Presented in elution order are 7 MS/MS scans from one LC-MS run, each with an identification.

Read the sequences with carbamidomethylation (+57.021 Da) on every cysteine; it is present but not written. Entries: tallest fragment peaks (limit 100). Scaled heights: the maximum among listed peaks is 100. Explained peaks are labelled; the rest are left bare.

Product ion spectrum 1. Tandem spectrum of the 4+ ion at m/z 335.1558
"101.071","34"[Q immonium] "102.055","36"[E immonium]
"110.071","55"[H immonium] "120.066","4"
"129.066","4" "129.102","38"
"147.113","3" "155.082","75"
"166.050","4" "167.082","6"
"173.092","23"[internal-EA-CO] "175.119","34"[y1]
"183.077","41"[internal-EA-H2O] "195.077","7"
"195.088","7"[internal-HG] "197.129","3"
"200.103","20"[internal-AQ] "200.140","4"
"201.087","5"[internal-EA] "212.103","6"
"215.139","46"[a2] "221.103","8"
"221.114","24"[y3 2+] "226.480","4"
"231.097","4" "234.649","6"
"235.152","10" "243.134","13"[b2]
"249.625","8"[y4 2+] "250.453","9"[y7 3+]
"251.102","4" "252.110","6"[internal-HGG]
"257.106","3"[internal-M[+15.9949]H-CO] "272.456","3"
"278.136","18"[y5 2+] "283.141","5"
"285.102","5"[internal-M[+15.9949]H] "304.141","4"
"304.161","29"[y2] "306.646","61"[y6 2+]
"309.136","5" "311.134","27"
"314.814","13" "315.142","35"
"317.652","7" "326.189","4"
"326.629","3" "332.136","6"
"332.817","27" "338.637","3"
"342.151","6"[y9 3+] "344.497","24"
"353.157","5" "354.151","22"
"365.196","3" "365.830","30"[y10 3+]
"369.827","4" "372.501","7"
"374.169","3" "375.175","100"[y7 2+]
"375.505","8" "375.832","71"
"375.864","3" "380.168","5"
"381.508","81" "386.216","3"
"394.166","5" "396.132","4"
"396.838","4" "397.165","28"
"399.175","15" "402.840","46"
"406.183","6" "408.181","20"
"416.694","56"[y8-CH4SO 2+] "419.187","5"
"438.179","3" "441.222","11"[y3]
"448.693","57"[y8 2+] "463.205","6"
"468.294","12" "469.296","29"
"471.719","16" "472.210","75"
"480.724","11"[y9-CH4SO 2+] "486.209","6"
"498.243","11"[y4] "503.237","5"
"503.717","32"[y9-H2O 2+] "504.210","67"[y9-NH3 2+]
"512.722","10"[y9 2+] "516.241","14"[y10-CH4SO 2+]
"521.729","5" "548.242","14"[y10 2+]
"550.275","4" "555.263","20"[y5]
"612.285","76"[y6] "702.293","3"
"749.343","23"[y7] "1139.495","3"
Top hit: IEAQM[+15.9949]HGGGHER
Posterior probability: 99%

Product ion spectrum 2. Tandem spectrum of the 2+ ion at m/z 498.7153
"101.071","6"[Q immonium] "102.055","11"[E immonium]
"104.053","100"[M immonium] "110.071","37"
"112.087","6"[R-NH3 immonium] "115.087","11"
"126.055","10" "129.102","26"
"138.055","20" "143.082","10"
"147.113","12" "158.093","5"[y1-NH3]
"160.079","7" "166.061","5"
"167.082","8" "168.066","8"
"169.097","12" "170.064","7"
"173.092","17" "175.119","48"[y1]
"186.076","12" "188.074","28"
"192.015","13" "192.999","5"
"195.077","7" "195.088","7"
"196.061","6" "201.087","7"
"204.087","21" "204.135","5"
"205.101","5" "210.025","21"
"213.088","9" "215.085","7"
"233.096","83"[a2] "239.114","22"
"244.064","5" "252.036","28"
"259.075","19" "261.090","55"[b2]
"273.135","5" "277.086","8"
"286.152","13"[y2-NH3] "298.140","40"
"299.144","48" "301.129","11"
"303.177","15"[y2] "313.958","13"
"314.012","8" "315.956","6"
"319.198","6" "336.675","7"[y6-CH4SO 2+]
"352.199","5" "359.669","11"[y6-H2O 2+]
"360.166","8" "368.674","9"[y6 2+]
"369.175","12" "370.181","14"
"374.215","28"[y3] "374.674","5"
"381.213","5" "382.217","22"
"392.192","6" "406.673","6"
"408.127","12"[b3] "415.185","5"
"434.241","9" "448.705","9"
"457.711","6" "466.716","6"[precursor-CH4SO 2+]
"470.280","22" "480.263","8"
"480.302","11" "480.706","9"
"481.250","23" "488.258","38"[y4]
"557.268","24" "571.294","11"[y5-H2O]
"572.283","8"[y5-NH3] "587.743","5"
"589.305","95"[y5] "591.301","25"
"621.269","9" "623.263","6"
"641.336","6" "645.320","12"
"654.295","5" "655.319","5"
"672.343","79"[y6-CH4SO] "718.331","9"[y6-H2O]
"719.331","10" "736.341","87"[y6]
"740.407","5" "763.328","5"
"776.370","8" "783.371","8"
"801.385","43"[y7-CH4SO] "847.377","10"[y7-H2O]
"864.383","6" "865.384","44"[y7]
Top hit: MEM[+15.9949]TNAQR
Posterior probability: 99%

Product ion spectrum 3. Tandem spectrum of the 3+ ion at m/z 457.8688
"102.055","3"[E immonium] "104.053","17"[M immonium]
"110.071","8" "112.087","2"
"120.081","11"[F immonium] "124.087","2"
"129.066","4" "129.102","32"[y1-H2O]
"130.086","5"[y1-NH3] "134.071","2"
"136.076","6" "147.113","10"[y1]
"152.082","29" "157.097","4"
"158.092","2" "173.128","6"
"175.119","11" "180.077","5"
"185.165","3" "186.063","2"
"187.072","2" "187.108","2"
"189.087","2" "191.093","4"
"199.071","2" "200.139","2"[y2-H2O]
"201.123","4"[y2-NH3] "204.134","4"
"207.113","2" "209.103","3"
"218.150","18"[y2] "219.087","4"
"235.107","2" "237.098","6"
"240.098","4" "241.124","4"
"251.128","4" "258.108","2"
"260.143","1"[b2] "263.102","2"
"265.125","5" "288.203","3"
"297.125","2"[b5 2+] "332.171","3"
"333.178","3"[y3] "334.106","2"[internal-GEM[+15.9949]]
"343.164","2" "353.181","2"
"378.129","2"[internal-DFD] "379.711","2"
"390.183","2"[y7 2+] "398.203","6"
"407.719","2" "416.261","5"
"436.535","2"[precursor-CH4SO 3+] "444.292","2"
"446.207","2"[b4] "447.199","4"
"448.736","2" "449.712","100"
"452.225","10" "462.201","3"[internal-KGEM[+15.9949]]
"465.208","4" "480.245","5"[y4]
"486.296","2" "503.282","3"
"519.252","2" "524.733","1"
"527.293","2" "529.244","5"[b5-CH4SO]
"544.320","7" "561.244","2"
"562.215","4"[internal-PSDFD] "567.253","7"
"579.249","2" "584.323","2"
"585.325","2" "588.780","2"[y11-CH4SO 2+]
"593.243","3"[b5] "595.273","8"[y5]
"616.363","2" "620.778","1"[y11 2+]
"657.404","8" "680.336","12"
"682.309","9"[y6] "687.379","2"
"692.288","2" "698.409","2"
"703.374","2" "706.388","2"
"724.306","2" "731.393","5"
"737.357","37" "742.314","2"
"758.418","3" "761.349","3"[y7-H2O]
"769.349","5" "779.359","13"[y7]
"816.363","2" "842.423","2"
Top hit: MKGEM[+15.9949]PSDFDAK
Posterior probability: 98%

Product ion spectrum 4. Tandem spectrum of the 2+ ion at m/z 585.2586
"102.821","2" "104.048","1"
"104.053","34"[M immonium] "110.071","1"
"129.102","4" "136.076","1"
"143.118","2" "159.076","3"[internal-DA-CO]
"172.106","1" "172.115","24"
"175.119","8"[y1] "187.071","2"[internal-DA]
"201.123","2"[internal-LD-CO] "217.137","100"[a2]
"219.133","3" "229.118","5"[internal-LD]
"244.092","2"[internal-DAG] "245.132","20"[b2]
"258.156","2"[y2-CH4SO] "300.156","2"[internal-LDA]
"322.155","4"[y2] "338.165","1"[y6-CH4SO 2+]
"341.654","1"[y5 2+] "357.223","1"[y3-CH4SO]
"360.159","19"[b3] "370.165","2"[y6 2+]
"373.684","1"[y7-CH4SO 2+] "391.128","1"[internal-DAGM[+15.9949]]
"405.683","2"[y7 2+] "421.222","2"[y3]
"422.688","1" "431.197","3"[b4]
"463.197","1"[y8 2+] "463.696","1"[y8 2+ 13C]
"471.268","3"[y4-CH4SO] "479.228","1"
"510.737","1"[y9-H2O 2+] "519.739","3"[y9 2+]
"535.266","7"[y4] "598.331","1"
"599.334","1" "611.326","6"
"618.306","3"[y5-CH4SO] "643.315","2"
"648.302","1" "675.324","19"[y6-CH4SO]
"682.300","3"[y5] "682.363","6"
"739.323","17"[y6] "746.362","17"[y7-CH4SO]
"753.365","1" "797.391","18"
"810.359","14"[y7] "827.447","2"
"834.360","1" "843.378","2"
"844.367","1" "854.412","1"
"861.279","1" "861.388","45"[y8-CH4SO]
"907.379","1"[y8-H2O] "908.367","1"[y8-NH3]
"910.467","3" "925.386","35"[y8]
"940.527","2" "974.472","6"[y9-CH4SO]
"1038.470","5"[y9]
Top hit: MLDAGM[+15.9949]NVM[+15.9949]R
Posterior probability: 99%

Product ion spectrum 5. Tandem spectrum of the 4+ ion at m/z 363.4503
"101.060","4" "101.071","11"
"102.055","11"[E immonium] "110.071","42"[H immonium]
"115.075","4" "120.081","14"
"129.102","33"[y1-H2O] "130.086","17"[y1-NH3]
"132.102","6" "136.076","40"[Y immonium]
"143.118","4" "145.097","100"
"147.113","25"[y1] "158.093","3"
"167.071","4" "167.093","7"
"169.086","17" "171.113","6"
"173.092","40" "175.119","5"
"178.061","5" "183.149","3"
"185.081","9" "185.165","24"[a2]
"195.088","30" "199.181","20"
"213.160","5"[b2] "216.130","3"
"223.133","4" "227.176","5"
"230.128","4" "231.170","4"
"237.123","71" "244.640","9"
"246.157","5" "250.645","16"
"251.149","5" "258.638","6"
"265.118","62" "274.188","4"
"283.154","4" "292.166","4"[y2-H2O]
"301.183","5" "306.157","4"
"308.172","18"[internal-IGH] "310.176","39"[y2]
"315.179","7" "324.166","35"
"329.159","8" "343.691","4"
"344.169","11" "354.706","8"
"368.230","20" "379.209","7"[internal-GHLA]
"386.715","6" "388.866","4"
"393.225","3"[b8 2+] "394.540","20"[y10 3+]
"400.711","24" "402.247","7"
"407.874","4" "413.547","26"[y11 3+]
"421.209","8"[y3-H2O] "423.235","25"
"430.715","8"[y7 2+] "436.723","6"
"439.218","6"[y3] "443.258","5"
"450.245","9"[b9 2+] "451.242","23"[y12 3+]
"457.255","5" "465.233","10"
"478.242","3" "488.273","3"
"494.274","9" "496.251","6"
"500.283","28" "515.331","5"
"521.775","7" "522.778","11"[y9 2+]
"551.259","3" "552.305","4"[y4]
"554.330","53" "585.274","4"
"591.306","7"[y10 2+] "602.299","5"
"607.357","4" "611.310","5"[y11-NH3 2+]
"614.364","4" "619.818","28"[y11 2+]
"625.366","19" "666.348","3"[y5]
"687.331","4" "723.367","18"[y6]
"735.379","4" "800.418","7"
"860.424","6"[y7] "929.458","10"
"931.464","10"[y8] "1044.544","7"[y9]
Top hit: VIGHLAHGNLEYK
Posterior probability: 99%

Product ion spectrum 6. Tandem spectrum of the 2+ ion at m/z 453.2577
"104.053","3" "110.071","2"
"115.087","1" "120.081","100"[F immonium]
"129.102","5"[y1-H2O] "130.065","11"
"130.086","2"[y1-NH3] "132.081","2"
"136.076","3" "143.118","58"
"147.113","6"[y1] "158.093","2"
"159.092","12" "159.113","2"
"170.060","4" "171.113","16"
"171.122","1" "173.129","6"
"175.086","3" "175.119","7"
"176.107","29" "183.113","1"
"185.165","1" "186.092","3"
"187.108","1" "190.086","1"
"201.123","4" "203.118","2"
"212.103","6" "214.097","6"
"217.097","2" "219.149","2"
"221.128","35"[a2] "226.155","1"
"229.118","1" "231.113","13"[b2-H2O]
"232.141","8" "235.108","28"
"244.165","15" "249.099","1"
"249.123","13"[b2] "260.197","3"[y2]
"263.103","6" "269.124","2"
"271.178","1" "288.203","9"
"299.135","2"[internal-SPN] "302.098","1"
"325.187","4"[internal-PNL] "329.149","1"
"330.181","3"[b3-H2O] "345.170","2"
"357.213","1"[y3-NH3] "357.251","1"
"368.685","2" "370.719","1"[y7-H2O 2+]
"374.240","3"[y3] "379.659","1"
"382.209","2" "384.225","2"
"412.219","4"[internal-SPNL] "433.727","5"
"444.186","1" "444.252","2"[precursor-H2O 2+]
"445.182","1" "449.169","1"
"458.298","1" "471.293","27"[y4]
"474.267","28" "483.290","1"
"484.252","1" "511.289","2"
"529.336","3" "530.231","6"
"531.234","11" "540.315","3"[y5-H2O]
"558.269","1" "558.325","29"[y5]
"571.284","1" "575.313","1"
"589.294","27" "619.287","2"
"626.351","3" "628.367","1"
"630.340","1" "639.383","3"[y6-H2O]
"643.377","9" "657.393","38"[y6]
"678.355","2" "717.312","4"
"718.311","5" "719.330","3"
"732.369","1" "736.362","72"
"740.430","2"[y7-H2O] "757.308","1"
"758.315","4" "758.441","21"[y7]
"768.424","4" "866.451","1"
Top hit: FTVSPNLK
Posterior probability: 99%

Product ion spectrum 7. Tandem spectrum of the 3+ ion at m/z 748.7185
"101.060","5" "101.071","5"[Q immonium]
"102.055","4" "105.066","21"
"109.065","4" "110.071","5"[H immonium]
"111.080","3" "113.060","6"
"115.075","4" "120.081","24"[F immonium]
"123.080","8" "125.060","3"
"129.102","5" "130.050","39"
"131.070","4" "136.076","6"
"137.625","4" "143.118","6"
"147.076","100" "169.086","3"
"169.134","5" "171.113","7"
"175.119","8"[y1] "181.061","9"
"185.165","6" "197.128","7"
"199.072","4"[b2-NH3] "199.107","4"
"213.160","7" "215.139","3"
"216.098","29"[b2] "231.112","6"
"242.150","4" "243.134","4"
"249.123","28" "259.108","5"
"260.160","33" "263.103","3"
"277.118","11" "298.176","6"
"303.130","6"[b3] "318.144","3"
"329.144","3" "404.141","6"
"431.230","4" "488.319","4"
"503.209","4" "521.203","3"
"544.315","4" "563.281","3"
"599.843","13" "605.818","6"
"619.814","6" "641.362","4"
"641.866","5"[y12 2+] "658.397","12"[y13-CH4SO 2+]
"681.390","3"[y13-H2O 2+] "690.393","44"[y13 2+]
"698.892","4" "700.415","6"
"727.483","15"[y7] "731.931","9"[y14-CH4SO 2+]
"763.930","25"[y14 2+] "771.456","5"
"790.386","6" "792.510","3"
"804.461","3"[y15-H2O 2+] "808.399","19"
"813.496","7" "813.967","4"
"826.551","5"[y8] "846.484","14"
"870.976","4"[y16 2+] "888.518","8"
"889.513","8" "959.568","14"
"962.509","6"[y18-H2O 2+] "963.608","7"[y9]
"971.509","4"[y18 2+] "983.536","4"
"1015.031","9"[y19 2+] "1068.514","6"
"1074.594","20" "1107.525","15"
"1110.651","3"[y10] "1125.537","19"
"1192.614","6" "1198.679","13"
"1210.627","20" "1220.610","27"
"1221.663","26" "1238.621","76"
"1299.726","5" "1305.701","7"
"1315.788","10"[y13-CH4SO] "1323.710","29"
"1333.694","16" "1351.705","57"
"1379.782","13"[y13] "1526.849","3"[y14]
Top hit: SQSSNDVFPTAM[+15.9949]HVAALLALR
Posterior probability: 99%

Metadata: The peptides come from proteins digested with trypsin. Fragmentation by HCD; spectra measured on Orbitrap Exploris 480.